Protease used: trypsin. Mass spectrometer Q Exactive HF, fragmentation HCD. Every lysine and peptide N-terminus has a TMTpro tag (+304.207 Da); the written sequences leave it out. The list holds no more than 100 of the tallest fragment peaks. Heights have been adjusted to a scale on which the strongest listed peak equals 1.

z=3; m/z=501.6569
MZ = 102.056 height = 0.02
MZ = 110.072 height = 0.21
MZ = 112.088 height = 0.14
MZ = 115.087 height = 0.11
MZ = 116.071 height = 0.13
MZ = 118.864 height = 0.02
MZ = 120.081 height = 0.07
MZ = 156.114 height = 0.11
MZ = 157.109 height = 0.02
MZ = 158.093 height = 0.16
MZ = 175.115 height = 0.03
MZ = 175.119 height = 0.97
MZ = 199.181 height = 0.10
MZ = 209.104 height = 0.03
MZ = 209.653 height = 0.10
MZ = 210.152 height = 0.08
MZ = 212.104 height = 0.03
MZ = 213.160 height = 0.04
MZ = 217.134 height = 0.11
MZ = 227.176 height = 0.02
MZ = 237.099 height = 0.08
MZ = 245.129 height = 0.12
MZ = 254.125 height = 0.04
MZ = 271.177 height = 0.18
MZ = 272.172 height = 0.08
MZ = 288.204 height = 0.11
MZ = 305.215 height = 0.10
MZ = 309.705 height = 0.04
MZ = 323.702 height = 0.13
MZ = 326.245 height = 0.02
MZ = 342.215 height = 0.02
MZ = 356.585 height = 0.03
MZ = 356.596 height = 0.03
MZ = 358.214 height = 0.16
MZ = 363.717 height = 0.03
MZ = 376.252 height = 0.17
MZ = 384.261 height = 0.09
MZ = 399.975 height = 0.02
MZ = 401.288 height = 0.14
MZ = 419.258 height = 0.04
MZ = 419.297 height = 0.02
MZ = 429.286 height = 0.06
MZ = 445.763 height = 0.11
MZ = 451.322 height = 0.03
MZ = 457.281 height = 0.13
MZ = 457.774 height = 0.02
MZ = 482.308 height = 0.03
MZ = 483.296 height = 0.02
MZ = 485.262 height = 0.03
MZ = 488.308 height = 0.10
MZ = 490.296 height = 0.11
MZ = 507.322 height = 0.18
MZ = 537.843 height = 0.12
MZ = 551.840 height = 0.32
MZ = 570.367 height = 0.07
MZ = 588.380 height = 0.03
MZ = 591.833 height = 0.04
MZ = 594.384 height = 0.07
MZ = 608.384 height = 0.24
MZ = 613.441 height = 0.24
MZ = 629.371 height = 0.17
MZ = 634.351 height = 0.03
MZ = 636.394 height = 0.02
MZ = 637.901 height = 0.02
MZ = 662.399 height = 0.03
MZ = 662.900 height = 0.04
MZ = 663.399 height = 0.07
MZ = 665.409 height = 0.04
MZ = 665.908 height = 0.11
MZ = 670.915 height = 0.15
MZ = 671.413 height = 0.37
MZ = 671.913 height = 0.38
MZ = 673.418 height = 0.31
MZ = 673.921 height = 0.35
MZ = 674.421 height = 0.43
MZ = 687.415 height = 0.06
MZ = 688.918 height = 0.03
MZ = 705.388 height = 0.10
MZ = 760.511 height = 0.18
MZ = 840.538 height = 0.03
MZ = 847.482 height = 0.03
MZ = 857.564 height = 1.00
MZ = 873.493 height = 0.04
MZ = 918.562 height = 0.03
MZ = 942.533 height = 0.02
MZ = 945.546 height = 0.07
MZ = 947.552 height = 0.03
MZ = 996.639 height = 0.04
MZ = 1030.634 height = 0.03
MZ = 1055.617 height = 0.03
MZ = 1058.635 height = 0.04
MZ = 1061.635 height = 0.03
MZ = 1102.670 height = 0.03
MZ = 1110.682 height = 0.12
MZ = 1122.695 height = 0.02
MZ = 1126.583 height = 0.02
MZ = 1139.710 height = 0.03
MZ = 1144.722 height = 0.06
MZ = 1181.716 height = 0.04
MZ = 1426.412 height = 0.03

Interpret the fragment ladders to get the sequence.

The precursor is at m/z 501.6569, its charge is 3+, and its neutral mass is 1501.949 Da.

We read the y series from the C-terminus, starting from water plus a proton (19.018):
y1 175.119: +156.101 = R
y2 288.204: +113.085 = L/I
y3 401.288: +113.084 = L/I
y5 613.441: +212.153 = a gap that could be L/I + V
y6 760.511: +147.070 = F
y7 857.564: +97.053 = P
From the last y ion to the whole peptide (MH+): 645.39 = unidentified residues

b series, read from the N-terminus, starting from a proton (1.007):
b1 376.252: +375.245 = A with the terminal +304.21
b2 490.296: +114.044 = N
b 1102.670: +612.374 = unidentified residues
From the last b ion up to MH+ less water: 382.28 = unidentified residues

Joining the ladders at b 490.296 and y 857.564: 156.10 = R

Combined: ANRPF[gap 212.153]LLR. These steps give only the mass of each gap. I and L are not distinguished.

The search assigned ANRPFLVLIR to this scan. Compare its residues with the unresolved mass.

212.153: LV, 212.152 by calculation
The peptide's calculated mass is 1501.942 Da.

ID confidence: near certain, 99%
Peak annotations: y1 175.119 | y2 288.204 | y3 401.288 | y5 613.441 | y6 760.511 | y7 857.564 | y7++ 429.286 | b1 376.252 | b2 490.296 | b3++ 323.702 | b5++ 445.763 | b7 1102.670 | b7++ 551.840 | b8++ 608.384 | y1-H2O 157.109 | y1-NH3 158.093 | y2-NH3 271.177 | y3-NH3 384.261 | y7-NH3 840.538 | y8-NH3 996.639 | y9-NH3 1110.682 | b3-NH3 629.371 | b4-NH3++ 363.717 | b5-NH3 873.493 | internal-LI-CO 199.181 | internal-LV 213.160 | internal-PF-CO 217.134 | internal-LI 227.176 | internal-PF 245.129 | internal-LVL 326.245 | internal-PFL 358.214 | internal-PFLV 457.281 | internal-PFLVL 570.367 | imm. R-NH3 112.088 | imm. F 120.081 | intact tag 305.215